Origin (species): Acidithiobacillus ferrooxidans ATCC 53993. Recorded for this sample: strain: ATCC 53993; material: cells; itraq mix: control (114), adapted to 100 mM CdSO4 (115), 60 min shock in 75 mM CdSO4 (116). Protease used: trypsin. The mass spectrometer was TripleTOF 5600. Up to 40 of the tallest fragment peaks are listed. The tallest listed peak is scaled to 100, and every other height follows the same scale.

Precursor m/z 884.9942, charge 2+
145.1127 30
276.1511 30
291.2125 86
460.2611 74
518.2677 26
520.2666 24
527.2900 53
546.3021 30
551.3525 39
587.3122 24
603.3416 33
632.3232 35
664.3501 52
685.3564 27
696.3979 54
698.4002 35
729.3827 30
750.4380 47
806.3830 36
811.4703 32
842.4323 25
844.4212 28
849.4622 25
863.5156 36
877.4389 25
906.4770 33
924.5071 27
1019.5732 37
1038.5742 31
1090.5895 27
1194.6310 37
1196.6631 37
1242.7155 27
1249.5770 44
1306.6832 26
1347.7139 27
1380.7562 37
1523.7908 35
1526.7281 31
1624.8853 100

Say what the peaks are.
{"291.2125": "y1 +K(+144.10)", "551.3525": "y3 +FL", "1242.7155": "y9", "527.2900": "b4", "664.3501": "b5 +H", "906.4770": "b7 +IE", "1019.5732": "b8 +I", "1090.5895": "b9 +A", "1347.7139": "b11-H2O"}

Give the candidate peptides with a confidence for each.
(+144.10)-PGIDHIEIAQFLK(+144.10), probability 99%

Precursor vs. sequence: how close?
The calculated m/z comes out at 885.0136, for an error of -21.9 ppm.

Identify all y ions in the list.
y1, y3 and y9.

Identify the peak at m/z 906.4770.
m/z 906.4770 is assigned as b7, that is, the first 7 residues (PGIDHIE), charge 1+.